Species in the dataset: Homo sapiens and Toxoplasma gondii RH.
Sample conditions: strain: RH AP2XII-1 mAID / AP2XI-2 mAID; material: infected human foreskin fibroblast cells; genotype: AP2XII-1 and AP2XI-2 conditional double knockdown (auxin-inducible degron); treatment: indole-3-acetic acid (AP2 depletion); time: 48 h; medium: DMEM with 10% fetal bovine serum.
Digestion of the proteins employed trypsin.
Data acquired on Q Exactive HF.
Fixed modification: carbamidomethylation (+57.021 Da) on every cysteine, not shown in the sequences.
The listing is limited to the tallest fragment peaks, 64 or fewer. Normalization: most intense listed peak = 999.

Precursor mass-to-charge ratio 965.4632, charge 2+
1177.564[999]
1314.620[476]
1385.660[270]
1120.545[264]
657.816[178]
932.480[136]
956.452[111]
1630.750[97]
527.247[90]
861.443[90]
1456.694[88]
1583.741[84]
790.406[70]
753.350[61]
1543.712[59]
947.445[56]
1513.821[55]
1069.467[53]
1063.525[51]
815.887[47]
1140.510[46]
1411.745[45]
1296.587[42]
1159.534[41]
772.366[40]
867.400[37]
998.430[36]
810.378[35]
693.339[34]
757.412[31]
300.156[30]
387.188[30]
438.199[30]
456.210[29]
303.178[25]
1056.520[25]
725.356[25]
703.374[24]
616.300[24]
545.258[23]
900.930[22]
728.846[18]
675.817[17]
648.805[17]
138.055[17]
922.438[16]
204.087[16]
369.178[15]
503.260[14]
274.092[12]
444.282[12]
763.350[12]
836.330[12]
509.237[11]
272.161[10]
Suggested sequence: (ac)-SGLSSAAHGGMAASSLAEQR
Est. probability: 0.99
PTMs: acetylation on the N-terminus
Elemental formula: C77H128N26O30S
Calculated mass: 1928.9010 Da
Precursor error: +5.6 ppm
Backbone bonds with an ion: 15 of 19
From protein: Sjogren's syndrome/scleroderma autoantigen 1 (Autoantigen p27) protein (BN1205_063570, B9Q6X5)
Protein positions: 2-21
Fragment annotation:
272.161 a3+
300.156 b3+
303.178 y2+
369.178 b4-H2O+
387.188 b4+
456.210 b5-H2O+
503.260 y4+
527.247 b6-H2O+
545.258 b6+
616.300 b7+
648.805 y13-H2O++
657.816 y13++
693.339 y14++
703.374 y6+
725.356 a8+
728.846 y15++
753.350 b8+
763.350 y16-H2O++
772.366 y16++
790.406 y7+
810.378 b9+
815.887 y17++
861.443 y8+
867.400 b10+
900.930 y19++
932.480 y9+
956.452 parent-H2O++
998.430 b11+
1063.525 y10+
1069.467 b12+
1120.545 y11+
1140.510 b13+
1159.534 y12-H2O+
1177.564 y12+
1314.620 y13+
1385.660 y14+
1456.694 y15+
1543.712 y16+
1630.750 y17+